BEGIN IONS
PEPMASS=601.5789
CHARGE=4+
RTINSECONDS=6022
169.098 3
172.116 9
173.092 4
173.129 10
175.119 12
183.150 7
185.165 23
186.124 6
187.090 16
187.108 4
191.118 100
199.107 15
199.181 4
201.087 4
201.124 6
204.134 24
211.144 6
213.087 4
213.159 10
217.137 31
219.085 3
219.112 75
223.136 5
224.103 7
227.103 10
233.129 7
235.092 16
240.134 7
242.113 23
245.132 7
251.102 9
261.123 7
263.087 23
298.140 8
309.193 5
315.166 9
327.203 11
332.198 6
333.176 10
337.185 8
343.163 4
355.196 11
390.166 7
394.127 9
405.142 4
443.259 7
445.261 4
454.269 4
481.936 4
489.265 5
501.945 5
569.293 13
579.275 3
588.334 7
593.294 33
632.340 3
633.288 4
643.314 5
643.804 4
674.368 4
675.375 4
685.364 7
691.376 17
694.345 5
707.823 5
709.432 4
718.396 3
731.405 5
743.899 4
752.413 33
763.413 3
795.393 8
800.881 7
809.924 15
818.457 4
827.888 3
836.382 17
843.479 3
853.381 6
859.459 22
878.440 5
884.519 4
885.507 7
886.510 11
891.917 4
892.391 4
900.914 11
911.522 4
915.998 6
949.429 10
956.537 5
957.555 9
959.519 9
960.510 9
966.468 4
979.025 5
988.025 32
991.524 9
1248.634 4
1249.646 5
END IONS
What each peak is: 204.134: y2 +GK, 333.176: y3 +E, 593.294: y5 +PY, 694.345: y6 +T, 795.393: y7 +T, 1248.634: y11, 752.413: y13^2+ +VR, 501.945: y13^3+, 809.924: y14^2+ +D, 859.459: y15^2+ +V, 915.998: y16^2+ +L, 959.519: y17^2+ +S, 988.025: y18^2+ +G, 691.376: y19^3+ +P, 219.112: b2 +AF, 332.198: b3 +L, 186.124: y2-18, 187.108: y2-17, 315.166: y3-18, 892.391: y8-18, 743.899: y13-17^2+, 979.025: y18-18^2+, 191.118: a2, 173.129: SL-28 internal, 183.150: LP-28 internal, 185.165: LV-28 internal, 199.107: TP internal, 201.124: SL internal, 211.144: LP internal, 213.159: LV internal, 224.103: PGS-18 internal, 233.129: PY-28 internal, 242.113: PGS internal, 261.123: PY internal, 355.196: LPGS internal, 390.166: PYE internal, 454.269: PIKD internal, 569.293: PGSLVD internal, 1249.646: y11 13C
Peptide: AFLPGSLVDVRPIKDTTPYEGK, 99%
Modifications: none
Precursor error: +0.8 ppm
Share of listed intensity explained: 58%
Bonds covered: 14 of 21
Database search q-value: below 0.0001
Protein match: 30S ribosomal protein S1 (rpsA, Q1LQG8)
Organism: Cupriavidus metallidurans
Observed mass: 2402.286 Da
Order not fixed by the main ion series: A1-F2, V10-R11, P12-D15, P18-Y19, G21-K22

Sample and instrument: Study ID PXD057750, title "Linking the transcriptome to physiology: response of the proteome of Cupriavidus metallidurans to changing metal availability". Sample: Cupriavidus metallidurans CH34. Sample details: medium: Tris-buffered mineral salt medium with sodium gluconate. The protease here was trypsin. Acquisition details: instrument Orbitrap Exploris 480, fragmentation HCD.